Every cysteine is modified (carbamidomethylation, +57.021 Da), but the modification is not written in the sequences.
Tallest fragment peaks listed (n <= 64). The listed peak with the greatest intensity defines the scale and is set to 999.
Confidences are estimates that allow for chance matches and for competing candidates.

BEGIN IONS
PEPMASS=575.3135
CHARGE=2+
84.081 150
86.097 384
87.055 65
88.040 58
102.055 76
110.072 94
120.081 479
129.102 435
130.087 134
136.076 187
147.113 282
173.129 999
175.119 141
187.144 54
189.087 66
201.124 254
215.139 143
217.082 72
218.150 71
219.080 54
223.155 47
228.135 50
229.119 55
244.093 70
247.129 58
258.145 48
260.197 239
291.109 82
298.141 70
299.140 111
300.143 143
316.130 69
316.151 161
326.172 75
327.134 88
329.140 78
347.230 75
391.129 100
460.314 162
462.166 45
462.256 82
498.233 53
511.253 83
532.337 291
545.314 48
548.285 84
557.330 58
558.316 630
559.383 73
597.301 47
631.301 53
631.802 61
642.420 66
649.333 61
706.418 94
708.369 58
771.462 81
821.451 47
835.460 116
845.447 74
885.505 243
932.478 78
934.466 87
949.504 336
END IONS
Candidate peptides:
- SLNEM(ox)VSIIK - 99%
Elemental formula: C49H88N12O17S
Calculated mass: 1148.6111 Da
Precursor mass error: +1.2 ppm
Bond coverage: 7 of 9
Interpreted peaks: {"84.081": "immonium K-NH3", "86.097": "immonium L/I", "87.055": "immonium N", "102.055": "immonium E", "129.102": "y1-H2O", "130.087": "y1-NH3", "147.113": "y1", "173.129": "a2", "201.124": "b2", "260.197": "y2", "298.141": "b3-NH3", "391.129": "int NEM(ox)", "460.314": "y4", "559.383": "y5", "642.420": "y6-CH4SO", "706.418": "y6", "771.462": "y7-CH4SO", "835.460": "y7", "885.505": "y8-CH4SO", "932.478": "y8-NH3", "949.504": "y8"}

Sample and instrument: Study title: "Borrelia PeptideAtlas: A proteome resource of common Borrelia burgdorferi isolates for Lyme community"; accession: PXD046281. The sample under study is from Borreliella burgdorferi. Sample details: run type: fraction series; strain: B31-5A4; extract: total proteome, high pH reversed-phase fractionation; fraction: fraction 6.